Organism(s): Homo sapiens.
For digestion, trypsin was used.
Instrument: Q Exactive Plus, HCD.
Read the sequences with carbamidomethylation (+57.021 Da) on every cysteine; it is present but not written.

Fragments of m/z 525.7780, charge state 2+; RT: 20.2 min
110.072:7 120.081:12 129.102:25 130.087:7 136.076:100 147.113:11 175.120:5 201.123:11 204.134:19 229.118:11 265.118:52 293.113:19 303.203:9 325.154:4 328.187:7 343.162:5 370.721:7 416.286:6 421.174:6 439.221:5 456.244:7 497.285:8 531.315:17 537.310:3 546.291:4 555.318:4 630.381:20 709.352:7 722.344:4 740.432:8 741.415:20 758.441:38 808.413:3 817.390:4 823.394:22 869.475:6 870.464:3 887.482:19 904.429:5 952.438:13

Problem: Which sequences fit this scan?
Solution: YEQVDLVGK (confidence 99%)

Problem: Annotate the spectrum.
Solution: 147.11 [y1], 204.13 [y2], 303.20 [y3], 416.29 [y4], 531.32 [y5], 630.38 [y6], 758.44 [y7], 887.48 [y8], 293.11 [b2], 421.17 [b3], 904.43 [b8], 129.10 [y1-H2O], 130.09 [y1-NH3], 740.43 [y7-H2O], 741.42 [y7-NH3], 370.72 [y7-H2O 2+], 869.48 [y8-H2O], 870.46 [y8-NH3], 265.12 [a2], 201.12 [DL-CO internal], 229.12 [DL internal], 328.19 [VDL internal], 343.16 [QVD internal], 456.24 [QVDL internal], 136.08 [immonium Y]

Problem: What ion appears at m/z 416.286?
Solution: For m/z 416.286, the assignment is y4: the last 4 residues (LVGK), charge 1+.

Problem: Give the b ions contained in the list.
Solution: b2, b3 and b8.

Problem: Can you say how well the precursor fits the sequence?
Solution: m/z (calc) = 525.7769; error = +2.0 ppm.

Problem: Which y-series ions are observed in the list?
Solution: y1, y2, y3, y4, y5, y6, y7 and y8.